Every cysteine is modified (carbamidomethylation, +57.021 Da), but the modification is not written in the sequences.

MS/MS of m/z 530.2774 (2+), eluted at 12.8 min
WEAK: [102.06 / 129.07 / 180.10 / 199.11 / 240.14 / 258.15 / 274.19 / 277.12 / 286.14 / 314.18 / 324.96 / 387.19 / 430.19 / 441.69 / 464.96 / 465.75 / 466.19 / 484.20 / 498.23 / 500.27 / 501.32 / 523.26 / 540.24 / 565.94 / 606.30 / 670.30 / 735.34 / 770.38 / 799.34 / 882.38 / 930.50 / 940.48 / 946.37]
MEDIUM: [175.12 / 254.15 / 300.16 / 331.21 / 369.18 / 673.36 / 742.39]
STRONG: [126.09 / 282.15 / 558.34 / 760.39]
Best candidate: EK[Acetyl]SDGK[Acetyl]GVR
Confidence: 90%
Also possible: nothing close
Modifications: acetylation on K2 and acetylation on K6
Calculated mass: 1058.5356 Da
Error: +4.3 ppm
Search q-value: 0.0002
Residues the ladder does not order: none
Ion assignments: 102.06 a1, 126.09 imm(K(ac)-NH3), 175.12 y1, 240.14 K[Acetyl]S-H2O internal, 258.15 K[Acetyl]S internal, 274.19 y2, 282.15 b2-H2O, 300.16 b2, 314.18 y3-NH3, 331.21 y3, 369.18 b3-H2O, 387.19 b3, 430.19 K[Acetyl]SDG internal, 465.75 y8^2, 484.20 b4-H2O, 501.32 y4, 558.34 y5, 673.36 y6, 742.39 y7-H2O, 760.39 y7, 930.50 y8

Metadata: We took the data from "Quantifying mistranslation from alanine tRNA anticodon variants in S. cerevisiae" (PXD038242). Species of origin: Saccharomyces cerevisiae. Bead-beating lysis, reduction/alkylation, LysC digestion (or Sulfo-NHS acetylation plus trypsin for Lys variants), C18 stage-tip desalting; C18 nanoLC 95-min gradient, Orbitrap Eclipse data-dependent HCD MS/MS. Conditions of this sample: material: cells; medium: medium lacking leucine and uracil. Digestion was done with trypsin. Instrument: Orbitrap Eclipse, HCD.